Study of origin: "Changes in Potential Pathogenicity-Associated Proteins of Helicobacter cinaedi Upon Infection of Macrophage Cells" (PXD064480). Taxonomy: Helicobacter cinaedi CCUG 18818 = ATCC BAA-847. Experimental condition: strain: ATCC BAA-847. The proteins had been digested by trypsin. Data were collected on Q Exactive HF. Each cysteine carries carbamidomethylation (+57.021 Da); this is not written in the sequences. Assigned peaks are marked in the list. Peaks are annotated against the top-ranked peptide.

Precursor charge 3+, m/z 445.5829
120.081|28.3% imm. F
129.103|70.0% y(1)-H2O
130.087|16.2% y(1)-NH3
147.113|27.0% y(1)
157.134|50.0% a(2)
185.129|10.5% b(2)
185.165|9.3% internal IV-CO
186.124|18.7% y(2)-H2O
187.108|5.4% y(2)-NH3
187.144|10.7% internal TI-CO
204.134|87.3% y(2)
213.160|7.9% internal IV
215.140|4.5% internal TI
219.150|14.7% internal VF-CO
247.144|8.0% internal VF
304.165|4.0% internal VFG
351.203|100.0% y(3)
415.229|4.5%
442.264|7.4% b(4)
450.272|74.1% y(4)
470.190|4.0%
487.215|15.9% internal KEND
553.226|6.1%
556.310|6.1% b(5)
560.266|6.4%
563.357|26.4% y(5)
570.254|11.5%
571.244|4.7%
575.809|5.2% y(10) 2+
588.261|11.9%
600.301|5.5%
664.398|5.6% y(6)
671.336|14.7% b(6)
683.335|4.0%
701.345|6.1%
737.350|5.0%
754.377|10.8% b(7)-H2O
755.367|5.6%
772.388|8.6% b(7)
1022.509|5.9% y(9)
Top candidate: ALKENDTIVFGK
Match confidence: confident, 99%
Runners-up: n/a
PTMs: none
Matched intensity: 90%
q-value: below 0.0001
Observed mass: 1333.727 Da
Residues the ladder does not order: A1-L2